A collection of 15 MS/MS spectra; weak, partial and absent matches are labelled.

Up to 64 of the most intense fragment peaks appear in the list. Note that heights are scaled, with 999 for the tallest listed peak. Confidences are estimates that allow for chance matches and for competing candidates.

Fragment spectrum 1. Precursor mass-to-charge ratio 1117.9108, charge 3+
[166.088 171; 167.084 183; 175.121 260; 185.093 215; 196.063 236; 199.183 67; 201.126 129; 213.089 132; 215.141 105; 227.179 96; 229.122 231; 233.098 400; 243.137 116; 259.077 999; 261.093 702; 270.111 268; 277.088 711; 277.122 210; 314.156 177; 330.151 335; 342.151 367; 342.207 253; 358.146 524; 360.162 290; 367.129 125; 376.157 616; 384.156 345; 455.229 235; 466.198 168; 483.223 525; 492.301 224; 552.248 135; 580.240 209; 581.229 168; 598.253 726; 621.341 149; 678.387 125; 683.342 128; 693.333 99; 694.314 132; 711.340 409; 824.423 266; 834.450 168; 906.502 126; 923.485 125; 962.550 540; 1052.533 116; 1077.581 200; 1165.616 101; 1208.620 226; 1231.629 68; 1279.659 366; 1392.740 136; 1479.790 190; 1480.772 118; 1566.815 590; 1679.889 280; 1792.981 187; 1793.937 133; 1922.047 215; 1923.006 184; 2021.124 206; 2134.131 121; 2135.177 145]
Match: EM(+15.99)VMPGDNVDIIVELISSIAMDKNVEFAVR picked at isotope +1
Conf.: 98%
Not ruled out: none in contention
Modifications: oxidation on M2
Stretches of unproven order: E1-M2, M4-I12, N24-V25, F27-V29
Annotated peaks: 259.077 b(2)-H2O, 598.253 internal PGDNVD, 277.088 b(2), 376.157 b(3), 1566.815 y(14), 962.550 y(8), 483.223 internal PGDNV, 358.146 b(3)-H2O, 1279.659 y(11), 384.156 internal PGDN, 1679.889 y(15), 270.111 internal PGD, 175.121 y(1), 342.207 internal DII, 229.122 internal DI, 1208.620 y(10), 492.301 y(4), 1922.047 y(17), 277.122 internal EF, 2021.124 y(18), 1077.581 y(9), 1479.790 y(13), 1792.981 y(16), 834.450 y(7), 621.341 y(5), 1392.740 y(12), 213.089 b(2)-CH4SO, 201.126 internal IS, 1480.772 y(13) 13C, 243.137 internal EL, 215.141 internal EL-CO, 227.179 internal II, 199.183 internal II-CO

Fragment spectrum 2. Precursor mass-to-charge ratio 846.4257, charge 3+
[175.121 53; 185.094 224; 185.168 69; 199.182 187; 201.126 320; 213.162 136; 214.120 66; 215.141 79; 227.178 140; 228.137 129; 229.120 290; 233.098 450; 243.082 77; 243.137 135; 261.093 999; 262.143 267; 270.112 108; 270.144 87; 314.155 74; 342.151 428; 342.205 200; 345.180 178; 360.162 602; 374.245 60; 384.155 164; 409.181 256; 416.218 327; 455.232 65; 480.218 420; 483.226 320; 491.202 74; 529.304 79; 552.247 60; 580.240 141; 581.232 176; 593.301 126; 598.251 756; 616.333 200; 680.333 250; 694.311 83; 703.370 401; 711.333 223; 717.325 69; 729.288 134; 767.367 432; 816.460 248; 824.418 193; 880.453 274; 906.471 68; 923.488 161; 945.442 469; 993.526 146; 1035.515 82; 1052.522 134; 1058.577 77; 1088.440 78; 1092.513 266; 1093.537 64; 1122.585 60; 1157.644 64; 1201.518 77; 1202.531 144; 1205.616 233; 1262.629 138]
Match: no peptide assigned

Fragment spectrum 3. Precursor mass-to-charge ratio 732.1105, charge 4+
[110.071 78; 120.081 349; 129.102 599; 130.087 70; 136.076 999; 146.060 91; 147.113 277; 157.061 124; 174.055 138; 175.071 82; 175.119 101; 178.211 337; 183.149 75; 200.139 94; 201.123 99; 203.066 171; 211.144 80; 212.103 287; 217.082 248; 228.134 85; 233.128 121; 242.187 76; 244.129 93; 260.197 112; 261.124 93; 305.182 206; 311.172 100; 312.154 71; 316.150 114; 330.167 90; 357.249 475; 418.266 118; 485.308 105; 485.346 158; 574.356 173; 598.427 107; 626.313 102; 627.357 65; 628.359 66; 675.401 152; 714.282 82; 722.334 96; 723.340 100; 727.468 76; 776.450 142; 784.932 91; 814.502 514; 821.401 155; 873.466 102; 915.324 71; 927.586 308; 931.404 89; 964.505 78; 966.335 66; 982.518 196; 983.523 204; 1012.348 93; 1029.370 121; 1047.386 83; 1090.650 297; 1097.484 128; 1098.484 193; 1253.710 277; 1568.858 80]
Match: no reliable match

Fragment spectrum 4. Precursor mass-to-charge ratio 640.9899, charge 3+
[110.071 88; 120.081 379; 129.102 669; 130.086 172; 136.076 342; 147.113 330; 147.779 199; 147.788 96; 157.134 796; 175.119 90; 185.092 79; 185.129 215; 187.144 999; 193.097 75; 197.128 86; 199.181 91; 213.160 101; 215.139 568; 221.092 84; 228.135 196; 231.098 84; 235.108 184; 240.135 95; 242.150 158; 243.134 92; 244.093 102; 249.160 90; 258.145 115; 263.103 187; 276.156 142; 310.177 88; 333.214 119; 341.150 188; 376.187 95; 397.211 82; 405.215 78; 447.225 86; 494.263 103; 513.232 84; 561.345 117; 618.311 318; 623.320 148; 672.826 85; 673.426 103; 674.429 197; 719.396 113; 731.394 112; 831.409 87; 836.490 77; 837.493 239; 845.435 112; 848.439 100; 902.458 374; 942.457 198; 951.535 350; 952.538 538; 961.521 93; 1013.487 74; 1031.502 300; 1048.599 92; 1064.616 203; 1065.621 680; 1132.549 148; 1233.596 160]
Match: AIN(+0.98)FIQTTEGNLNEVEK
Conf.: 95%
Not ruled out: none in contention
Modifications: deamidation on N3
Stretches of unproven order: A1-I2, N3-F4, I5-Q6, N13-V15
Annotated peaks: 157.134 a(2), 129.102 y(1)-H2O, 120.081 Imm-F, 902.458 y(8), 147.113 y(1), 618.311 y(5), 1031.502 y(9), 185.129 b(2), 130.086 y(1)-NH3, 1233.596 y(11), 1132.549 y(10), 276.156 y(2), 258.145 y(2)-H2O, 731.394 y(6), 845.435 y(7), 376.187 internal IN(+0.98)F, 447.225 b(4), 1013.487 y(9)-H2O

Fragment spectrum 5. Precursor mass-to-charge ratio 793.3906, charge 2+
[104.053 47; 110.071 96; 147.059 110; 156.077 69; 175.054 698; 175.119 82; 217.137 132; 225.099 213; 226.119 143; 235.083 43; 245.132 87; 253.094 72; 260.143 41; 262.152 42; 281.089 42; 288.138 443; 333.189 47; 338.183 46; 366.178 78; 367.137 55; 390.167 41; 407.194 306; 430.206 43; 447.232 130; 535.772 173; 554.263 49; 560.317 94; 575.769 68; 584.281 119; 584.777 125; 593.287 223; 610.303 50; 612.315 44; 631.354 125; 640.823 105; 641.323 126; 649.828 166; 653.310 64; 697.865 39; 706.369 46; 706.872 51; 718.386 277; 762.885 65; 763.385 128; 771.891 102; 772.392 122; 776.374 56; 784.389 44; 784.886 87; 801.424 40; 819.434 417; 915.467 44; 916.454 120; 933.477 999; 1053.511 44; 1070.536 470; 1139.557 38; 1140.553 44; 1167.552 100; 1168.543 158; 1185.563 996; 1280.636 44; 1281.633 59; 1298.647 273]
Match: (+42.01)-MIIN(+0.98)HNTSAINASR picked at isotope +1
Conf.: 90%
Not ruled out: none in contention
Modifications: acetylation on the N-terminus and deamidation on N4
Stretches of unproven order: none
Annotated peaks: 933.477 y(9), 1185.563 y(11), 1070.536 y(10), 819.434 y(8), 718.386 y(7), 1298.647 y(12), 593.287 y(11) 2+, 225.099 internal N(+0.98)H-CO, 535.772 y(10) 2+, 649.828 y(12) 2+, 1168.543 y(11)-NH3, 447.232 y(4), 641.323 y(12)-H2O 2+ 13C, 584.777 y(11)-NH3 2+, 631.354 y(6), 916.454 y(9)-NH3, 584.281 y(11)-H2O 2+, 640.823 y(12)-H2O 2+, 1167.552 y(11)-H2O, 110.071 Imm-H, 560.317 y(5), 784.886 precursor-NH3 2+ 13C, 175.119 y(1), 366.178 internal IN(+0.98)H, 253.094 internal N(+0.98)H, 1281.633 y(12)-NH3, 367.137 internal N(+0.98)HN, 706.872 y(13) 2+ 13C, 333.189 y(3), 104.053 Imm-M, 706.369 y(13) 2+, 1053.511 y(10)-NH3, 784.389 precursor-NH3 2+, 915.467 y(9)-H2O, 1280.636 y(12)-H2O, 430.206 y(4)-NH3, 262.152 y(2), 801.424 y(8)-H2O

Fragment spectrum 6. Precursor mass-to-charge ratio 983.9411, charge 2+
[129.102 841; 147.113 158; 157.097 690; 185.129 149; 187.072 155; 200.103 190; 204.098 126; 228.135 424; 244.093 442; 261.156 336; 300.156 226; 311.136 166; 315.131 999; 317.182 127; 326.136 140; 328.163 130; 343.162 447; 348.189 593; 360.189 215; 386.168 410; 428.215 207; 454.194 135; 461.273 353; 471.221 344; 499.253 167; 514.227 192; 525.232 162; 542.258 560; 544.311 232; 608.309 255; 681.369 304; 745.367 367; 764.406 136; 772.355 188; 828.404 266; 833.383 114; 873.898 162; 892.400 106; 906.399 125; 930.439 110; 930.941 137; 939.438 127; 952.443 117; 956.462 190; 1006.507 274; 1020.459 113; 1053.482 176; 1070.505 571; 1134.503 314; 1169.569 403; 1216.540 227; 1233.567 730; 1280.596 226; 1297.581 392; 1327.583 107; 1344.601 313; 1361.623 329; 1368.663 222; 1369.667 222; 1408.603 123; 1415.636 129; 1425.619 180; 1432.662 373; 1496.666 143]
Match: (+42.01)-IADQ(+0.98)AQYNQM(+15.99)HM(+15.99)LSNK
Conf.: 90%
Not ruled out: none in contention
Modifications: acetylation on the N-terminus, deamidation on Q4, oxidation on M10 and oxidation on M12
Stretches of unproven order: A2-Q4
Annotated peaks: 129.102 y(1)-H2O, 1233.567 y(10)-CH4SO, 348.189 y(3), 1070.505 y(9)-CH4SO, 1297.581 y(10), 1432.662 y(12)-CH4SO, 745.367 y(6), 461.273 y(4), 261.156 y(2), 1361.623 y(11)-CH4SO, 1134.503 y(9), 681.369 y(6)-CH4SO, 828.404 y(7)-CH4SO, 608.309 y(5), 544.311 y(5)-CH4SO, 956.462 y(8)-CH4SO, 1425.619 y(11), 147.113 y(1), 1496.666 y(12), 906.399 y(15) 2+, 1408.603 y(11)-NH3, 833.383 b(7), 1020.459 y(8), 892.400 y(7)

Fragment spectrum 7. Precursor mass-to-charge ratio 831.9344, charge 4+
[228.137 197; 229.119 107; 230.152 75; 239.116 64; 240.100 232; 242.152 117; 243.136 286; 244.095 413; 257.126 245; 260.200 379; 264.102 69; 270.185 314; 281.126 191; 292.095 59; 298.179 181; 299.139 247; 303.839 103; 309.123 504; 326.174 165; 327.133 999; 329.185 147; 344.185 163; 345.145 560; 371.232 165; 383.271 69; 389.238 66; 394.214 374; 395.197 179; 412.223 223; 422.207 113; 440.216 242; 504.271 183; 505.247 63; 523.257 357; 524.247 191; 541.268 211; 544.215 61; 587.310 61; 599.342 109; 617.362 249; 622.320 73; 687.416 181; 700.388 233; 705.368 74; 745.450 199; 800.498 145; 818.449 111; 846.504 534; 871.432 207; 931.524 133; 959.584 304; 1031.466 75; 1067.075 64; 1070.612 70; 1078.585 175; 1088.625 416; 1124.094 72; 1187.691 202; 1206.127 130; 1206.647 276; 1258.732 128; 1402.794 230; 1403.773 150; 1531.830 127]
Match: ENTITVQQYDSN(+0.98)GTKLEGSAVEITKLDEIK
Conf.: 80%
Not ruled out: ENTITVQQYDSNGTKLEGSAVEITKLDEIK picked at isotope +1 (15%)
Annotated peaks (first sequence): 327.133 b(3)-H2O, 345.145 b(3), 846.504 y(7), 1088.625 y(9), 244.095 b(2), 260.200 y(2), 959.584 y(8), 243.136 internal LE, 1206.647 y(22) 2+ 13C, 617.362 y(5), 257.126 internal QQ, 440.216 b(4)-H2O, 1402.794 y(13), 541.268 b(5)-H2O, 1187.691 y(10), 745.450 y(6), 228.137 internal VQ, 504.271 y(4), 326.174 internal EIT-H2O, 371.232 y(3)-H2O, 344.185 internal EIT, 329.185 internal NTI, 1206.127 y(22) 2+, 1258.732 y(11), 1531.830 y(14), 599.342 y(5)-H2O, 229.119 internal VE, 230.152 internal TK, 1070.612 y(9)-H2O, 389.238 y(3), 1067.075 y(20) 2+

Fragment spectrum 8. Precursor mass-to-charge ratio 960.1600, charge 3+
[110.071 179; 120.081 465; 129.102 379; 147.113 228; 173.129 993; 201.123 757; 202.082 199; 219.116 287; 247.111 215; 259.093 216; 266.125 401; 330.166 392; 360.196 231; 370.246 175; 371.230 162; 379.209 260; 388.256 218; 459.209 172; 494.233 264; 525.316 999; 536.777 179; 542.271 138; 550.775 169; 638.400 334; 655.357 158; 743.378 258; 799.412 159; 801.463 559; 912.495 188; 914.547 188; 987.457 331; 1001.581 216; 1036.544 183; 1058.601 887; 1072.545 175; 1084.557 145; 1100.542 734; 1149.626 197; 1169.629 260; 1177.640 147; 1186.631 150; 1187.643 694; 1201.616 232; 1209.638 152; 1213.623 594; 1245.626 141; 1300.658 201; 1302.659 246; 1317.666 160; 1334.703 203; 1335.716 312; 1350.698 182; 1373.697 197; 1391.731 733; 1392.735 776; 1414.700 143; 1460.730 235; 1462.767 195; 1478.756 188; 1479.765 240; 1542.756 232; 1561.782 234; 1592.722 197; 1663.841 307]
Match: SLEEPM(+15.99)RQIISNAGFEGSIYIHQIK picked at isotope +2
Conf.: 99%
Not ruled out: none in contention
Modifications: oxidation on M6
Stretches of unproven order: S1-L2, P5-Q8, Q23-I24
Annotated peaks: 525.316 y(4), 173.129 a(2), 1058.601 y(9), 1392.735 y(12) 13C, 201.123 b(2), 1100.542 b(9), 1391.731 y(12), 1187.643 y(10), 1213.623 b(10), 801.463 y(6), 120.081 Imm-F, 266.125 internal HQ, 330.166 b(3), 129.102 y(1)-H2O, 638.400 y(5), 987.457 b(8), 1335.716 y(11) 13C, 1663.841 y(15), 494.233 b(8) 2+, 379.209 internal IHQ, 1169.629 y(10)-H2O, 743.378 b(13) 2+, 1479.765 b(14)-CH4SO 13C, 1542.756 b(14), 147.113 y(1), 388.256 y(3), 1001.581 y(8), 259.093 internal EE, 1334.703 y(11), 1300.658 b(11), 202.082 internal SN, 1149.626 b(10)-CH4SO, 1462.767 y(13), 1478.756 b(14)-CH4SO, 914.547 y(7), 1036.544 b(9)-CH4SO, 1350.698 b(12)-CH4SO, 110.071 Imm-H, 370.246 y(3)-H2O, 1072.545 a(9), 459.209 b(4), 550.775 b(9) 2+, 371.230 y(3)-NH3, 1209.638 y(21) 2+, 1177.640 y(21)-CH4SO 2+, 1414.700 b(12), 542.271 internal YIHQ

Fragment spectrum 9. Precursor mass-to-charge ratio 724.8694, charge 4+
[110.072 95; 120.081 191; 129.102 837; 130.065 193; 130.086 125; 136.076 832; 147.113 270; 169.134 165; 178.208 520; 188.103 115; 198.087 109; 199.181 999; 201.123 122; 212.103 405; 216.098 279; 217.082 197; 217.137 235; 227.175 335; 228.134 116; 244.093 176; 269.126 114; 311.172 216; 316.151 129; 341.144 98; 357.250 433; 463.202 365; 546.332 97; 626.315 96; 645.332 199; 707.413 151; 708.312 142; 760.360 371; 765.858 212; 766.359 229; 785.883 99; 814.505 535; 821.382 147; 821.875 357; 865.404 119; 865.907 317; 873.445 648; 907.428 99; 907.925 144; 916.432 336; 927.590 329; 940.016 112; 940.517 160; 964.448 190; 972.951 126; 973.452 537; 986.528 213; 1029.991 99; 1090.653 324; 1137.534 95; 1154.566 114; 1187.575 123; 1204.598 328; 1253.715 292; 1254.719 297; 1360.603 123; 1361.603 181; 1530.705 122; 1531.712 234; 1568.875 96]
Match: no confident match

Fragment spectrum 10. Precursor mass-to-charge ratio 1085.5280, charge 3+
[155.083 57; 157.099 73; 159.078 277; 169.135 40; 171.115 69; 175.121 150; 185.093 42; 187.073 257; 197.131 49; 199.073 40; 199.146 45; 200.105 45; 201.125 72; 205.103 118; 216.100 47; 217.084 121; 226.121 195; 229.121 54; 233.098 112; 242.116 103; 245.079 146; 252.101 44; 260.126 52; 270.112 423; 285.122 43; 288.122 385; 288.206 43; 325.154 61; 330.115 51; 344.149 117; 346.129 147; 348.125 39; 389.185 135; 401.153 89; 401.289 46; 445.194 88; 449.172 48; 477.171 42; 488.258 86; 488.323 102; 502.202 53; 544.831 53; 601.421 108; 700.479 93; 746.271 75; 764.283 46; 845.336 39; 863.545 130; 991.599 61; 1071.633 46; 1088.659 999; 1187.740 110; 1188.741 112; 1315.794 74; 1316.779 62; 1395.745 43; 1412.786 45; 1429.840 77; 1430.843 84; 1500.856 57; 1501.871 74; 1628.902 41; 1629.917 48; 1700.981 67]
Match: none found

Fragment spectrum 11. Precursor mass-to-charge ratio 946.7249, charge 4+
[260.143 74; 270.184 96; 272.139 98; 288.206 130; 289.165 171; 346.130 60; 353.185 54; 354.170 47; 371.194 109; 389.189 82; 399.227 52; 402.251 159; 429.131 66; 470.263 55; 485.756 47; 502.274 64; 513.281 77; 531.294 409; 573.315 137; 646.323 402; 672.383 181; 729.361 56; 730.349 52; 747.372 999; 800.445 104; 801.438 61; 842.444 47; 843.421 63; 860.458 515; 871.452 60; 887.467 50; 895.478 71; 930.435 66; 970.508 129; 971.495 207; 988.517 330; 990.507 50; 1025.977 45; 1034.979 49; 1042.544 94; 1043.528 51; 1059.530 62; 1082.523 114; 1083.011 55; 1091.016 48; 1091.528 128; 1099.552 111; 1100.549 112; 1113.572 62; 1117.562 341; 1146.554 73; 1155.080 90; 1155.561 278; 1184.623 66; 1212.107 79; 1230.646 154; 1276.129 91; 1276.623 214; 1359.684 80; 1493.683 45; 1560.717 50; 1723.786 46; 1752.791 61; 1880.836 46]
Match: MKELAVQSGN(+0.98)GTYSDADRGSIQIEIEQLTDEINR picked at isotope +2
Conf.: 98%
Not ruled out: none in contention
Modifications: deamidation on N10
Stretches of unproven order: M1-K2, G9-N10, G11-S20, N33-R34
Annotated peaks: 747.372 y(6), 860.458 y(7), 531.294 y(4), 646.323 y(5), 1117.562 y(9), 988.517 y(8), 1155.561 b(22) 2+, 1276.623 b(24) 2+, 971.495 y(8)-NH3, 672.383 b(6), 289.165 y(2), 402.251 y(3), 1230.646 y(10), 573.315 b(5), 970.508 y(8)-H2O, 1091.528 b(21) 2+, 1082.523 b(21)-H2O 2+, 371.194 internal QIE, 800.445 b(7), 272.139 y(2)-NH3, 389.189 b(3), 1359.684 y(11), 1212.107 b(23) 2+, 513.281 y(4)-H2O, 260.143 b(2), 1146.554 b(22)-H2O 2+, 502.274 b(4), 843.421 y(7)-NH3, 1059.530 b(10), 801.438 b(7) 13C, 346.130 internal TDE, 729.361 y(6)-H2O, 1083.011 b(21)-NH3 2+, 353.185 internal QIE-H2O, 730.349 y(6)-NH3, 887.467 b(8), 1034.979 b(20) 2+, 842.444 y(7)-H2O, 485.756 y(8)-H2O 2+, 1025.977 b(20)-H2O 2+

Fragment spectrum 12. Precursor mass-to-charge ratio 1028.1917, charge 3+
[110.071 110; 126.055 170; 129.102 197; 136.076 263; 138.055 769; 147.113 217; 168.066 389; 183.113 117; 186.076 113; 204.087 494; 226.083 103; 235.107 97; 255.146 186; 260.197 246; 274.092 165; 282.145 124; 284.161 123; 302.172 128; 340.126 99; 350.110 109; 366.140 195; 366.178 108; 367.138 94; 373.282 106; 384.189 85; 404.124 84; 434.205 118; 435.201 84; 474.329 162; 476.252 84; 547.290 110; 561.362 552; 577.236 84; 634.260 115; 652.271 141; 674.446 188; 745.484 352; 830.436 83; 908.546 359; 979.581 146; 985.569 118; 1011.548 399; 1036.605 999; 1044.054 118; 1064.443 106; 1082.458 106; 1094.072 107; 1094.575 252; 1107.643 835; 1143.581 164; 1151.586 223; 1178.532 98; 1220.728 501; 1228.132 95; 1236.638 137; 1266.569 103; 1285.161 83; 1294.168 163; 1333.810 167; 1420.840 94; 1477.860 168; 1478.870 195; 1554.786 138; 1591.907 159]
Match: no reliable match

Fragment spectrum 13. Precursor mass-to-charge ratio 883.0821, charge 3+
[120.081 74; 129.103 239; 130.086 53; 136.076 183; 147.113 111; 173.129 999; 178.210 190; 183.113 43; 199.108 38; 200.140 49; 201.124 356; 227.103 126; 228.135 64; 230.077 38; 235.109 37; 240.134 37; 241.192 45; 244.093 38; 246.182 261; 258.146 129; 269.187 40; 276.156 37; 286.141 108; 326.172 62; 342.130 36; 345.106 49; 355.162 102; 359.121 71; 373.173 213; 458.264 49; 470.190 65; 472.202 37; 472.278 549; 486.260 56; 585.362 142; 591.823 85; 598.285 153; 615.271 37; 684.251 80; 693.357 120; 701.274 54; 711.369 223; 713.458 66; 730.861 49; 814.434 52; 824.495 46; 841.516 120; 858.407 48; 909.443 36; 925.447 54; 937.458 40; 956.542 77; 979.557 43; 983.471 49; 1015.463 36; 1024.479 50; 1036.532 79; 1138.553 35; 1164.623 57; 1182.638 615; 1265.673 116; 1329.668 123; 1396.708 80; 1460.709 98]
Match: unidentified

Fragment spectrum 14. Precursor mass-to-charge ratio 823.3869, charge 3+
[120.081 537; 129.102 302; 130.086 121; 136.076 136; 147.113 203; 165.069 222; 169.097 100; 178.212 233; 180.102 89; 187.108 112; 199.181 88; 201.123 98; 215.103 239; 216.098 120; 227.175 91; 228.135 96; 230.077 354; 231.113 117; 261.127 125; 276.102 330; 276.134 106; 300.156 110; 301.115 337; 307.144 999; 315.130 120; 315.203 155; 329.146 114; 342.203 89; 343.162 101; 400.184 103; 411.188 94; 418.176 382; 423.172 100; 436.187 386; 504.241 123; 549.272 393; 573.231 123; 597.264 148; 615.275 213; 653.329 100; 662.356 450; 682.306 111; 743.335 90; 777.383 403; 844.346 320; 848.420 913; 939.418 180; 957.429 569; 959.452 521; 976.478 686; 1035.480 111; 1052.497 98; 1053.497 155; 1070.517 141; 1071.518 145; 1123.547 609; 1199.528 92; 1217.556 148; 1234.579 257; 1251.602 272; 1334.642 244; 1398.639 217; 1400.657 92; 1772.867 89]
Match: VDGGASQNN(+0.98)LLM(+15.99)QFQADLLEC(+57.02)K
Conf.: 70%
Not ruled out: VDGGASQN(+0.98)NLLM(+15.99)QFQADLLEC(+57.02)K (30%)
These differ only in where the modification sits.
Annotated peaks (first sequence): 307.144 y(2), 848.420 y(7), 976.478 y(8), 1123.547 y(9), 957.429 b(10), 120.081 Imm-F, 959.452 y(8)-NH3, 662.356 y(5), 777.383 y(6), 549.272 y(4), 436.187 y(3), 418.176 y(3)-H2O, 230.077 internal NN(+0.98), 301.115 internal DGGA, 276.102 internal M(+15.99)Q, 844.346 b(9), 129.102 y(1)-H2O, 1251.602 y(10), 1234.579 y(10)-NH3, 1334.642 y(11)-CH4SO, 215.103 b(2), 1398.639 y(11), 615.275 b(7), 147.113 y(1), 939.418 b(10)-H2O, 1217.556 b(12), 597.264 b(7)-H2O, 1071.518 b(11) 13C, 1070.517 b(11), 261.127 internal LM(+15.99), 130.086 y(1)-NH3, 315.130 internal QAD, 216.098 internal SQ, 329.146 b(4), 187.108 a(2), 300.156 internal ADL, 276.134 internal QF, 400.184 b(5), 343.162 internal NN(+0.98)L, 423.172 internal M(+15.99)QF, 1052.497 b(11)-H2O, 1199.528 b(12)-H2O, 227.175 internal LL, 342.203 internal N(+0.98)LL, 199.181 internal LL-CO

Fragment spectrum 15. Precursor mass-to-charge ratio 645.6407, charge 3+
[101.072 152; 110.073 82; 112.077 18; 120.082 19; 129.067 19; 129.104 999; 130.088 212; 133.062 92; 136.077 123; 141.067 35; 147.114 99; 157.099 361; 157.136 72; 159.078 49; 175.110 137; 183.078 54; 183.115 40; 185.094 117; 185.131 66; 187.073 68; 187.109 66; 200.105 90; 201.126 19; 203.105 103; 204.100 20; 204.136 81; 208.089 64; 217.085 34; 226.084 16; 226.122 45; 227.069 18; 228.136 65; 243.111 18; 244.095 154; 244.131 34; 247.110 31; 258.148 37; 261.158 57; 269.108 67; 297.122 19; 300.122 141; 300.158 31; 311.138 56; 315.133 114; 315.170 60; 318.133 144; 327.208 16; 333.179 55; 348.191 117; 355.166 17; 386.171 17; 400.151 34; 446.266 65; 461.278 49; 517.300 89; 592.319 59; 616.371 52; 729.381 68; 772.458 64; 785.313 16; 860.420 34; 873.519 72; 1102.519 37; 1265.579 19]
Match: (+42.01)-IADQAQYNQMHMLSNK picked at isotope +1
Conf.: 90%
Not ruled out: none in contention
Modifications: acetylation on the N-terminus
Stretches of unproven order: I1-Q6, N8-Q9
Annotated peaks: 129.104 y(1)-H2O, 130.088 y(1)-NH3, 101.072 Imm-Q, 136.077 Imm-Y, 348.191 y(3), 147.114 y(1), 110.073 Imm-H, 729.381 y(6), 592.319 y(5), 261.158 y(2), 461.278 y(4), 1102.519 y(9), 244.131 y(2)-NH3, 860.420 y(7), 1265.579 y(10)

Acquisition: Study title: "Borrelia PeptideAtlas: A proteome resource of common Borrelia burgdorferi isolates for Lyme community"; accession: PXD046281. The biological material was derived from Borreliella burgdorferi.